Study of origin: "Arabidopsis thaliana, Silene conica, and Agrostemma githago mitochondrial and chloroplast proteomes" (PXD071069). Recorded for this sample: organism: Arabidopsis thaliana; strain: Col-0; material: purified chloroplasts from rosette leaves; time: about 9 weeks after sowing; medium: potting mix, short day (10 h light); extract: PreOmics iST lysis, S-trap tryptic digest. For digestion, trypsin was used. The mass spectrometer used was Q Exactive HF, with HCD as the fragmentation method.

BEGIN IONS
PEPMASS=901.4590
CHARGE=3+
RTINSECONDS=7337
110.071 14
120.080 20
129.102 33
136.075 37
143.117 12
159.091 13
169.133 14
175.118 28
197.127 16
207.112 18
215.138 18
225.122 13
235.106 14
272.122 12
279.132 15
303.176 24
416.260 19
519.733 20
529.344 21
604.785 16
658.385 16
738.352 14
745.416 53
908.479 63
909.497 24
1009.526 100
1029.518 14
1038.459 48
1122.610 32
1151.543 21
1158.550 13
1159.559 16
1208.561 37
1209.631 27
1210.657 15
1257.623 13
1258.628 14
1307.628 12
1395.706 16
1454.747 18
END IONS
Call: TAIHWEGNELGVDASLTYSELLQR
Confidence: high
Could also be: none in contention
PTMs: none; Mass error: +7.5 ppm; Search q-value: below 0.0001; Order not shown by the fragments: T1-E6, G7-E9, D13-A14
Ion assignments: [(1009.526, "y8+"), (908.479, "y7+"), (745.416, "y6+"), (1038.459, "b9+"), (136.075, "imm Y"), (1208.561, "b11+"), (1122.610, "y9+"), (175.118, "y1+"), (1209.631, "y10+"), (303.176, "y2+"), (529.344, "y4+"), (1151.543, "b10+"), (519.733, "b9++"), (416.260, "y3+"), (215.138, "int LT"), (197.127, "int LT-H2O"), (1395.706, "y12+"), (604.785, "b11++"), (658.385, "y5+"), (738.352, "b6+"), (110.071, "imm H"), (159.091, "imm W"), (1307.628, "b12+"), (272.122, "int GVD")]